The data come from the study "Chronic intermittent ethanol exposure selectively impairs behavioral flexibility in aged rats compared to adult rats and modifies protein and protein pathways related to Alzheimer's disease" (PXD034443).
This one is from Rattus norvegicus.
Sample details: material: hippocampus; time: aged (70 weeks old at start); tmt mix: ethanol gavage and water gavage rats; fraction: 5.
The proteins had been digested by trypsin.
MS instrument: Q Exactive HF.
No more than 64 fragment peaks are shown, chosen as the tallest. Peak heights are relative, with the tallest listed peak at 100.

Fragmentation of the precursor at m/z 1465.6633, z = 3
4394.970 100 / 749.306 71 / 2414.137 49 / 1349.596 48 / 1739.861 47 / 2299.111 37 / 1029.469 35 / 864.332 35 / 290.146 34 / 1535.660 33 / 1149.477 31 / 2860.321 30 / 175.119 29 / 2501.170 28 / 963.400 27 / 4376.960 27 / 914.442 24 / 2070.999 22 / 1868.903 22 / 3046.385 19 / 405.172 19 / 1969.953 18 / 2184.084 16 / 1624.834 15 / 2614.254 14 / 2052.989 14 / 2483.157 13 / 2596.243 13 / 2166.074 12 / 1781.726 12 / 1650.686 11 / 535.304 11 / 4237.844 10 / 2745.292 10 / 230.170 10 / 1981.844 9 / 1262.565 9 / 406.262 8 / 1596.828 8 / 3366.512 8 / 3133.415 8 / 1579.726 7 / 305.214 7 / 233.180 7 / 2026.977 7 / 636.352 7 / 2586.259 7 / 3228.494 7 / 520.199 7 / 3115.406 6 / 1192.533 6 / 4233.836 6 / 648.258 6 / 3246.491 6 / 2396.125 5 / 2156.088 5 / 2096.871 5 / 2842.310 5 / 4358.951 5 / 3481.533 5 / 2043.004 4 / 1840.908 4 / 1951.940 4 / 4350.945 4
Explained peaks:
y_1 +R	175.119
y_2 +D	290.146
y_3 +D	405.172
y_4 +D	520.199
y_5 +Q	648.258
y_6 +T	749.306
y_7 +D	864.332
y_8 +V	963.400
y_9 +W	1149.477
y_10 +L	1262.565
y_11 +S	1349.596
y_13 +AD	1535.660
y_14 +D	1650.686
y_15 +M	1781.726
y_17 +SI	1981.844
y_18 +D	2096.871
y_26	3366.512
y_27 +D	3481.533
b_1 +(tmtpro)-T	406.262
b_2 +E	535.304
b_3 +T	636.352
b_5 +YD	914.442
b_6 +D	1029.469
b_7 +Y	1192.533
b_8 +K(tmtpro)	1624.834
b_9 +D	1739.861
b_10 +E	1868.903
b_11 +T	1969.953
b_12 +T	2070.999
b_13 +I	2184.084
b_14 +D	2299.111
b_15 +D	2414.137
b_16 +S	2501.170
b_17 +I	2614.254
b_18 +M	2745.292
b_19 +D	2860.321
b_21 +AD	3046.385
b_22 +S	3133.415
b_23 +L	3246.491
b_11-H2O	1951.940
b_12-H2O	2052.989
b_13-H2O	2166.074
b_15-H2O	2396.125
b_16-H2O	2483.157
b_17-H2O	2596.243
b_19-H2O	2842.310
b_22-H2O	3115.406
b_23-H2O	3228.494
a_10	1840.908
a_12	2043.004
a_13	2156.088
a_17	2586.259
p	4394.970
tag ion	305.214
Proposed peptide: (tmtpro)-TETYDDYK(tmtpro)DETTIDDSIMDADSLWVDTQDDDR
How sure: secure
Other candidates: none close
Mods: a TMTpro tag on the N-terminus and a TMTpro tag on K8 | Molecular formula: C173[13C]14H282N40[15N]4O75S | Cleavages seen: 29 of 31 | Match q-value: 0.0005 | Precursor neutral mass: 4393.968 Da | Residues whose order the peaks leave open: Y4-D5, A20-D21